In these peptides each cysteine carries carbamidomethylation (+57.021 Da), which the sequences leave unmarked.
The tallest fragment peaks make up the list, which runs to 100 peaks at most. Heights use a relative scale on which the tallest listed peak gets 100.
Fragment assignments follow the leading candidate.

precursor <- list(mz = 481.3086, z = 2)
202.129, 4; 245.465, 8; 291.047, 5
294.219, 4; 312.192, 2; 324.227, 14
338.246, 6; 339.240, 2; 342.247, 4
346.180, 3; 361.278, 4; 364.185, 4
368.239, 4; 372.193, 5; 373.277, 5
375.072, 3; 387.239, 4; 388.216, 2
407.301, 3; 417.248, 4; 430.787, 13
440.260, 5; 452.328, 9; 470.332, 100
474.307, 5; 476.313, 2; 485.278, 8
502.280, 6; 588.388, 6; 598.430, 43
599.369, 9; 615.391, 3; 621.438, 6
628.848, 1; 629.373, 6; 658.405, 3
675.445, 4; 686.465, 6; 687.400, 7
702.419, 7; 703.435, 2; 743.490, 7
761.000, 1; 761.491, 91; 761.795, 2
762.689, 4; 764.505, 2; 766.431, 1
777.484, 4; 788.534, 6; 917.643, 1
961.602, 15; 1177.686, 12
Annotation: 373.277 -> y(3) +IIK | 470.332 -> y(4) +P | 598.430 -> y(5) +K | 761.491 -> y(6) +Y | 430.787 -> y(7)^2 +V | 364.185 -> b(3) +TVY | 702.419 -> b(6) +KPI | 346.180 -> b(3)-H2O | 961.602 -> parent | 324.227 -> PII internal | 339.240 -> KPI internal
Candidates:
1. TVYKPIIK (0.99)
Modifications: none; Mass error: +1.9 ppm; Matched intensity: 61%; Backbone bonds with an ion: 6 of 7; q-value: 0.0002; Source protein: Isoform 2 of Periostin (POSTN, Q15063-2); Location: 667-674; Neutral mass: 960.603 Da; Stretches of unproven order: I7-K8

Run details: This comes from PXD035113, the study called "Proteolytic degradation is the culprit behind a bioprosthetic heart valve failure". Derived from Homo sapiens. Digest: trypsin. Measured on maXis.